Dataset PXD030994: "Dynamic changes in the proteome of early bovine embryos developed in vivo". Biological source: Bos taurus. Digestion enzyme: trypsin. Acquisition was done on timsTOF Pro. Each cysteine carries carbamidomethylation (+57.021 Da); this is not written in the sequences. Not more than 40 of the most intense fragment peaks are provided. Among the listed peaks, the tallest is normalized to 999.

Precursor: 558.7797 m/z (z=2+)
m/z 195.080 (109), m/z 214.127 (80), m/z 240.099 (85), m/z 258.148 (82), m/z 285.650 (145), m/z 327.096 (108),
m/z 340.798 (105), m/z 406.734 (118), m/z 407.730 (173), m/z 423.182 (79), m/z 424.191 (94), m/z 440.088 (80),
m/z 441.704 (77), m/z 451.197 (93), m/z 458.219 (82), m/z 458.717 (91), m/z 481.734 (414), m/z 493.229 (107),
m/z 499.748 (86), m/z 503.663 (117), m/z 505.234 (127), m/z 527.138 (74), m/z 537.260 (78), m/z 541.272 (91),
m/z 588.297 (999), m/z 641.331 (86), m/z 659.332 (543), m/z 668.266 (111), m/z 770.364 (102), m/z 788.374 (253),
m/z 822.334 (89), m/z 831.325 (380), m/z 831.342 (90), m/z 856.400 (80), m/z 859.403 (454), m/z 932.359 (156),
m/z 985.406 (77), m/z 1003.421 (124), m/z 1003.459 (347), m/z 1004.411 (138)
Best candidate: LGSAEAPETNK (confident)
Elemental formula: C46H77N13O19; Calculated monoisotopic mass: 1115.5459 Da; Mass error: -0.9 ppm; Share of listed intensity explained: 49%; Neutral mass: 1115.545 Da
Identified fragments:
m/z 195.080 (109) <n/a>, m/z 214.127 (80) <n/a>, m/z 240.099 (85) <n/a>, m/z 258.148 (82) <b3>, m/z 285.650 (145) <y5-18^2+>, m/z 327.096 (108) <n/a>,
m/z 340.798 (105) <n/a>, m/z 406.734 (118) <n/a>, m/z 407.730 (173) <n/a>, m/z 423.182 (79) <n/a>, m/z 424.191 (94) <n/a>, m/z 440.088 (80) <n/a>,
m/z 441.704 (77) <n/a>, m/z 451.197 (93) <n/a>, m/z 458.219 (82) <b5>, m/z 458.717 (91) <n/a>, m/z 481.734 (414) <n/a>, m/z 493.229 (107) <y10-18^2+>,
m/z 499.748 (86) <n/a>, m/z 503.663 (117) <n/a>, m/z 505.234 (127) <n/a>, m/z 527.138 (74) <n/a>, m/z 537.260 (78) <n/a>, m/z 541.272 (91) <n/a>,
m/z 588.297 (999) <y5>, m/z 641.331 (86) <y6-18>, m/z 659.332 (543) <y6>, m/z 668.266 (111) <n/a>, m/z 770.364 (102) <y7-18>, m/z 788.374 (253) <y7>,
m/z 822.334 (89) <n/a>, m/z 831.325 (380) <n/a>, m/z 831.342 (90) <n/a>, m/z 856.400 (80) <b9>, m/z 859.403 (454) <y8>, m/z 932.359 (156) <n/a>,
m/z 985.406 (77) <n/a>, m/z 1003.421 (124) <n/a>, m/z 1003.459 (347) <y10>, m/z 1004.411 (138) <n/a>